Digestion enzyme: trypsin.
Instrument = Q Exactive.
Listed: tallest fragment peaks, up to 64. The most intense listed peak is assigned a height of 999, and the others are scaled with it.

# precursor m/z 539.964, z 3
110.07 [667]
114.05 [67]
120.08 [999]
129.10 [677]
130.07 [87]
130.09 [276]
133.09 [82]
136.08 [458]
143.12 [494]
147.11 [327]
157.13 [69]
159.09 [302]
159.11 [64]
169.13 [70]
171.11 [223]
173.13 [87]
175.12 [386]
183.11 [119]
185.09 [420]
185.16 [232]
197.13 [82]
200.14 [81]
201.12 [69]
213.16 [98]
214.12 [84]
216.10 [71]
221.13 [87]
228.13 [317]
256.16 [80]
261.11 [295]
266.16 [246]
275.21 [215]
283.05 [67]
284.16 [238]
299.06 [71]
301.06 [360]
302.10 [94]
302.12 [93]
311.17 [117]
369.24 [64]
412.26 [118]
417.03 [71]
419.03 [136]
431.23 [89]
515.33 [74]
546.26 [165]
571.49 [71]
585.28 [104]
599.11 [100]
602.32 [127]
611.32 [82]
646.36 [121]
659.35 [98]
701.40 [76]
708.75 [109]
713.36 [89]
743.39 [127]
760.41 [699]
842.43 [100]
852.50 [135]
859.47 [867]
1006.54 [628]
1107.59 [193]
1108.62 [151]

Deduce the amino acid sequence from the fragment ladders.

The precursor is at m/z 539.964, its charge is 3+, and its neutral mass is 1616.870 Da.

With water plus a proton (19.018) as the starting point, the y ladder from the C-terminus reads:
y1 147.11: +128.09 = K
y2 275.21: +128.10 = K
y3 412.26: +137.05 = H
y5 646.36: +234.10 = a gap, perhaps A + Y, or F + S, or H + P
y6 760.41: +114.05 = N
y7 859.47: +99.06 = V
y8 1006.54: +147.07 = F
y9 1107.59: +101.05 = T
The whole peptide (MH+) lies 510.29 above the last y ion, matching an unread stretch

In the b series, reading runs from the N-terminus and begins at a proton (1.007):
b1 114.05: +113.04 = A with the terminal +42.01
b2 185.09: +71.04 = A
b3 284.16: +99.07 = V

Across the two ladders, b 284.16 to the complement of y 1107.59: 227.13 = a gap, perhaps A + R, or L/I + N, or Q + V

These singly charged ions give only part of the sequence: (+42.01)-AAV[227.13 Da]TFVN[234.10 Da]HKK.

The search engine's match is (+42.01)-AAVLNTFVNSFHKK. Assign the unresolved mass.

LN accounts for the 227.13 gap (calc. 227.127).
SF accounts for the 234.10 gap (calc. 234.100).
Calculated mass 1616.867 Da; observed 1616.870 Da.

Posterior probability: 99%
Peak assignments:
110.07  imm H
114.05  b1
120.08  imm F
129.10  y1-H2O
130.09  y1-NH3
143.12  internal-AV-CO
147.11  y1
171.11  internal-AV
185.09  b2
185.16  internal-VL-CO
200.14  internal-LN-CO
213.16  internal-VL
214.12  internal-VN
216.10  internal-NT
228.13  internal-LN
256.16  a3
266.16  internal-HK
275.21  y2
284.16  b3
412.26  y3
602.32  y10-H2O 2+
611.32  y10 2+
646.36  y5
659.35  y11-NH3 2+
743.39  y6-NH3
760.41  y6
859.47  y7
1006.54  y8
1107.59  y9